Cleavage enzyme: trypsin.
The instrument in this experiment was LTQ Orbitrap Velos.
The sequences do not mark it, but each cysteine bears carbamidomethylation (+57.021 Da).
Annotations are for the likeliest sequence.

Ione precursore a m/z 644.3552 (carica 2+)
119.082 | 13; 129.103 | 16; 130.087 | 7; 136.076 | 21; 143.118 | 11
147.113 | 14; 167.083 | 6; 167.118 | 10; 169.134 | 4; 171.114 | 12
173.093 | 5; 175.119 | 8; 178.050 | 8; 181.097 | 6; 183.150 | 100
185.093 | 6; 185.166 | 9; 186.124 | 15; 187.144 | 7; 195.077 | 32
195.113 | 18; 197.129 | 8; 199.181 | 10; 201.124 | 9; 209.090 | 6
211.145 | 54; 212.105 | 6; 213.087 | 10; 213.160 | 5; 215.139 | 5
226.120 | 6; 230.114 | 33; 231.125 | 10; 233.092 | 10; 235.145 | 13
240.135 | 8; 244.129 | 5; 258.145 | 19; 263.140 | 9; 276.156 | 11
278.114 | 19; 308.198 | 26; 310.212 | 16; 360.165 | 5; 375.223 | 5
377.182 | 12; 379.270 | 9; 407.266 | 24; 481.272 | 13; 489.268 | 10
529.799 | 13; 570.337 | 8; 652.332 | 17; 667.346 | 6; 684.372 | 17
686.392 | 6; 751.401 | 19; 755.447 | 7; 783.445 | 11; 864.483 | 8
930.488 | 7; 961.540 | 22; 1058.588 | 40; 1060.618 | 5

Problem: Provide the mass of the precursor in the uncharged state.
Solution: 1286.696 Da, where the mass equals 2 times (m/z − 1.00728).

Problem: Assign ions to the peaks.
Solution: 147.113 (y1 +K), 276.156 (y2 +E), 375.223 (y3 +V), 489.268 (y4 +N), 652.332 (y5 +Y), 751.401 (y6 +V), 864.483 (y7 +I), 961.540 (y8 +P), 481.272 (y8^2+), 1058.588 (y9 +P), 529.799 (y9^2+), 230.114 (b2 +TQ), 129.103 (y1-H2O), 130.087 (y1-NH3), 258.145 (y2-H2O), 212.105 (b2-H2O), 213.087 (b2-NH3), 308.198 (internal PPI), 310.212 (internal PIV), 377.182 (internal VYN), 407.266 (internal PPIV), 684.372 (internal PPIVYN), 686.392 (internal PIVYNV), 136.076 (imm Y)

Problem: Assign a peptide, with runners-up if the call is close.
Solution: TQPPIVYNVEK (prob. 99%)

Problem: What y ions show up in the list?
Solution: y1, y2, y3, y4, y5, y6, y7, y8 and y9.

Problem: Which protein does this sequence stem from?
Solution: CD80-like immunoglobulin C2-set domain-containing protein (MGAL_10B046992, A0A8B6GVE1), residues 206 to 216.

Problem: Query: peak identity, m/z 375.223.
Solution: The peak at m/z 375.223 is assigned to y3, which represents the last 3 residues (VEK), charge 1+.